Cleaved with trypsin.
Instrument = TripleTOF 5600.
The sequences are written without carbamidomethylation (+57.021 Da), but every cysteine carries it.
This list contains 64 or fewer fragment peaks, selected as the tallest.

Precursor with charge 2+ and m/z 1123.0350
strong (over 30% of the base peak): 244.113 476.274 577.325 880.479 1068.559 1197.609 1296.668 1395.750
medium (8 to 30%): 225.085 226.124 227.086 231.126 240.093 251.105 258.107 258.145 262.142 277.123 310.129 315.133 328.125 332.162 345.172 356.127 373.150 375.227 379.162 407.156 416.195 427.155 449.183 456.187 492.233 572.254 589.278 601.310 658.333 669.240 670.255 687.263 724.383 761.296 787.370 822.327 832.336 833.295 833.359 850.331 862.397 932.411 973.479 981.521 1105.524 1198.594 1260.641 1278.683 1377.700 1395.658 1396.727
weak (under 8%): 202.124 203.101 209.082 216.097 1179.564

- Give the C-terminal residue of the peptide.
  K, that is, lysine.

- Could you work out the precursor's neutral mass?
  Result 2244.055 Da; calc: (m/z − 1.00728) × 2.

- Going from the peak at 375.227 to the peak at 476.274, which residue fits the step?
  The interval measures 101.047 and matches threonine (T), residue mass 101.048.

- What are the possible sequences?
  WGEAGADYVVESTGVFTTIDK (0.99)

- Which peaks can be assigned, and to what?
  262.142 -> y2; 375.227 -> y3; 476.274 -> y4; 577.325 -> y5; 724.383 -> y6; 880.479 -> y8; 981.521 -> y9; 1068.559 -> y10; 1197.609 -> y11; 1296.668 -> y12; 1395.750 -> y13; 244.113 -> b2; 373.150 -> b3; 572.254 -> b6; 687.263 -> b7; 850.331 -> b8; 1377.700 -> y13-18; 832.336 -> b8-18; 203.101 -> internal TT; 258.107 -> internal GEA; 258.145 -> internal TGV; 315.133 -> internal GEAG; 407.156 -> internal GADY

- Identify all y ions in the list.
  y2, y3, y4, y5, y6, y8, y9, y10, y11, y12 and y13.

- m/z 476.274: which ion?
  mz=476.274; ion=y4; description=the last 4 residues (TIDK), charge 1+